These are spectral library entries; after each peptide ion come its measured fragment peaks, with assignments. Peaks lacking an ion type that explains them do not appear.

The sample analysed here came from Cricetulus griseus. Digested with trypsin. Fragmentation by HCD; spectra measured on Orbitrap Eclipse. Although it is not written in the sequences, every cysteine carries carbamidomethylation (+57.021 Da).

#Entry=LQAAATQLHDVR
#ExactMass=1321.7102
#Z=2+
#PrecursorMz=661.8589
# Peak m/z, I, Ion
1081.570, 100, y10
1063.551, 5, y10-18
1010.535, 42, y9
939.495, 43, y8
868.459, 40, y7
767.413, 20, y6
639.356, 10, y5
605.319, 13, y11^2
596.809, 22, y11-17^2
596.313, 9, y11-18^2
541.291, 19, y10^2
526.272, 15, y4
455.263, 6, b5
434.734, 6, y7^2
389.217, 7, y3
384.221, 11, b4
313.187, 25, b3
274.186, 44, y2
242.149, 59, b2
225.124, 15, b2-17
214.154, 7, a2
175.118, 17, y1
Reliability: 99%

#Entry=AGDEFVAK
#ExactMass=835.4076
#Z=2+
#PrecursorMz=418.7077
# Peak m/z, I, Ion
765.378, 57, y7
708.351, 31, y6
593.320, 15, y5
464.279, 12, y4
218.150, 27, y2
147.112, 51, y1
130.086, 28, y1-17
129.102, 75, y1-18
129.066, 36, b2
120.080, 100, imm(F)
102.055, 14, imm(E)
101.071, 43, a2
Reliability: 99%

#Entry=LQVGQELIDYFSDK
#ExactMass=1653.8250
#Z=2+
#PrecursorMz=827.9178
# Peak m/z, I, Ion
1413.680, 68, y12
1314.615, 60, y11
1129.546, 23, y9
1000.501, 21, y8
887.415, 17, y7
774.331, 27, y6
659.295, 27, y5
496.241, 13, y4
341.219, 15, b3
285.156, 12, QVG internal
242.150, 100, b2
225.123, 21, b2-17
Reliability: 99%

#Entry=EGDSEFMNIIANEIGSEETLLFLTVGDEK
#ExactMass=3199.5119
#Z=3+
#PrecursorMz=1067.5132
# Peak m/z, I, Ion
1637.823, 31, y15
1364.734, 16, y12
1236.677, 26, y11 M+1
1235.678, 21, y11
1137.496, 29, b10 M+1
1136.490, 26, b10
1134.634, 26, y10
1119.476, 15, b10-17
1023.401, 30, b9
1022.560, 79, y9 M+1
1021.551, 72, y9
1006.387, 46, b9-17
1005.395, 31, b9-18
908.469, 100, y8
761.402, 60, y7
648.322, 97, y6
647.228, 18, b6-18
547.267, 42, y5
500.162, 13, b5-18
448.204, 79, y4
428.213, 14, IANE internal
391.183, 43, y3
315.131, 19, ANE internal
276.156, 36, y2
258.144, 19, y2-18
Reliability: 99%